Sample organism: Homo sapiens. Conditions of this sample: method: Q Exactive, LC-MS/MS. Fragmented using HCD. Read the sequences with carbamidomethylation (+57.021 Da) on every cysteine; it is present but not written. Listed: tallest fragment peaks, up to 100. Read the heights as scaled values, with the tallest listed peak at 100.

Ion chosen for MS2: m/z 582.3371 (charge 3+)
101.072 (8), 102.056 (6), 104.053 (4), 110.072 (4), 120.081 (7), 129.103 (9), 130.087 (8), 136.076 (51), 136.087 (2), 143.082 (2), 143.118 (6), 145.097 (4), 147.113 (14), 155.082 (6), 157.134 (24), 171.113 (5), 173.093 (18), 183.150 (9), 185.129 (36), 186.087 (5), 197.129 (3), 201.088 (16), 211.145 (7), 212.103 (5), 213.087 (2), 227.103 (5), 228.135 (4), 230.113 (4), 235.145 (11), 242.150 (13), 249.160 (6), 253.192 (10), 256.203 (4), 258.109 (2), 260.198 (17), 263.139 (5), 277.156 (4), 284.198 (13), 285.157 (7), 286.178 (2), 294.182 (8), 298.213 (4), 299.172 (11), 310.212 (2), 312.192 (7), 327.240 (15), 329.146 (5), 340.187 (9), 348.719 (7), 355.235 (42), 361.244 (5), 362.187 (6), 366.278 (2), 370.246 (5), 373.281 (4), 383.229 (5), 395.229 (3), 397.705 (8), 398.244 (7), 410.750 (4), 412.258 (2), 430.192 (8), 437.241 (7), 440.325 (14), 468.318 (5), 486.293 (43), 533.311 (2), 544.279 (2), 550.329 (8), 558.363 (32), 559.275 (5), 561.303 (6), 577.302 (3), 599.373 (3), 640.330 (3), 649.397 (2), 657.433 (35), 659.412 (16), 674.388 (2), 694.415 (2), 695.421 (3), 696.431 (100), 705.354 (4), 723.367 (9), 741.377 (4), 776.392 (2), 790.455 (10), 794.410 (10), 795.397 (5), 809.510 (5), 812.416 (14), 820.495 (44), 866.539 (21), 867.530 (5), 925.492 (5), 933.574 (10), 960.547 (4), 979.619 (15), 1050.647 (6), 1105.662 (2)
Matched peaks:
imm Q 101.072
imm E 102.056
y1-H2O 129.103
y1-NH3 130.087
imm Y 136.076
y1 147.113
a2 173.093
b2 201.088
y2 260.198
internal VAN 285.157
internal LTA 286.178
internal TPL-H2O 294.182
internal ANL 299.172
internal TPL 312.192
b3 329.146
y3 373.281
internal PLTA 383.229
y7^2 410.750
internal ANLI 412.258
b4 430.192
y5 558.363
b6 640.330
y12-H2O^2 649.397
y6 657.433
b7-H2O 723.367
b7 741.377
b8-H2O 794.410
b8-NH3 795.397
b8 812.416
y7 820.495
b9 925.492
y8 933.574
y10 1105.662
Candidates:
1. AEQTPLTALYVANLIK | very strong, 99%
Mods: none | Formula: C80H133N19O24 | Theoretical neutral mass: 1743.9771 Da | Precursor mass error: +7.1 ppm | Bond coverage: 12 of 15 | Protein's organism: Homo sapiens | Observed mass: 1743.989 Da | Order taken from the database: A1-E2, P5-L6, A12-N13